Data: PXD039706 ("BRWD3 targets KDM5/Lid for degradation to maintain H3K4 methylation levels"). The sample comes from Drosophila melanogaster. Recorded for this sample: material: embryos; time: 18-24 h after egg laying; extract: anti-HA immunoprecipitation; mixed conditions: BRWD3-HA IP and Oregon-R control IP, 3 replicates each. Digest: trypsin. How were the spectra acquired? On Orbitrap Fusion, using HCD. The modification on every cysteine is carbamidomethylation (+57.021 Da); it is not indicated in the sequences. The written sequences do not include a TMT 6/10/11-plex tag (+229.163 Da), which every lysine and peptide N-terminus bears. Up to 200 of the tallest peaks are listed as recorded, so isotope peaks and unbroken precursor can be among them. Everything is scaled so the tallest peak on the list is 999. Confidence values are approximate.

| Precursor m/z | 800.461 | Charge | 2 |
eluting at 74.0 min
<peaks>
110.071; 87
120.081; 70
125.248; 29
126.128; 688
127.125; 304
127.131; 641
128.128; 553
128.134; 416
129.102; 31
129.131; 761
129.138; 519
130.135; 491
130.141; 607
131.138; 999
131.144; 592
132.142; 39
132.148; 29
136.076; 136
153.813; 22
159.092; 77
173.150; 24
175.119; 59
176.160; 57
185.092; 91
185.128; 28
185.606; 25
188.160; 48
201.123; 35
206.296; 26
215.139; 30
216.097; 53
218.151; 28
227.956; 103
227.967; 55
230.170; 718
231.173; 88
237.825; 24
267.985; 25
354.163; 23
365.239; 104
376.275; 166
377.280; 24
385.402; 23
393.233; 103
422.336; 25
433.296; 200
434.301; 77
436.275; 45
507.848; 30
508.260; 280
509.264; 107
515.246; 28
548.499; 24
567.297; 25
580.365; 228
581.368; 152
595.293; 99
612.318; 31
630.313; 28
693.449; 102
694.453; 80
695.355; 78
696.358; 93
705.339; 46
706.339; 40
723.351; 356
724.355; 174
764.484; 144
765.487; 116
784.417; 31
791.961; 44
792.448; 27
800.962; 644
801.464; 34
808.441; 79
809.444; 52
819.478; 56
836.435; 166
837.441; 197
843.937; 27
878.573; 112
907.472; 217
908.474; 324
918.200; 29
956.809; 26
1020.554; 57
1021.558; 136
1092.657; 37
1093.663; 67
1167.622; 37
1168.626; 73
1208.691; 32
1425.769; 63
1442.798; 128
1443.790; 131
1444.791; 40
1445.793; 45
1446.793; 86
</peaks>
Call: YDSQIAIFGK - almost certain, 99%
Mods: only the fixed ones | Formula: C69[13C]8H120N14[15N]2O20 | Calculated monoisotopic mass: 1598.9074 Da | Share of listed intensity explained: 76% | Backbone bonds with an ion: 9 of 9 | Order not fixed by the main ion series: none
Explained peaks:
mz,ion
131.138,tag reporter
129.131,tag reporter
230.170,intact tag
126.128,tag reporter
127.131,tag reporter
130.141,tag reporter
131.144,tag reporter
128.128,tag reporter
129.138,tag reporter
130.135,tag reporter
128.134,tag reporter
723.351,b4
127.125,tag reporter
508.260,b2
580.365,y3
907.472,b6
433.296,y2
724.355,b4 M+1
376.275,y1
836.435,b5
581.368,y3 M+1
764.484,y5
136.076,imm Y
765.487,y5 M+1
509.264,b2 M+1
365.239,a1
393.233,b1
693.449,y4
595.293,b3
231.173,intact tag M+1
694.453,y4 M+1
808.441,a5
695.355,a4
434.301,y2 M+1
120.081,imm F
1020.554,b7
216.097,int. SQ
809.444,a5 M+1
705.339,b4-H2O
706.339,b4-H2O M+1
132.142,tag reporter M+1
1092.657,y8
1167.622,b8
132.148,tag reporter M+1
185.128,int. IA
567.297,a3
377.280,y1 M+1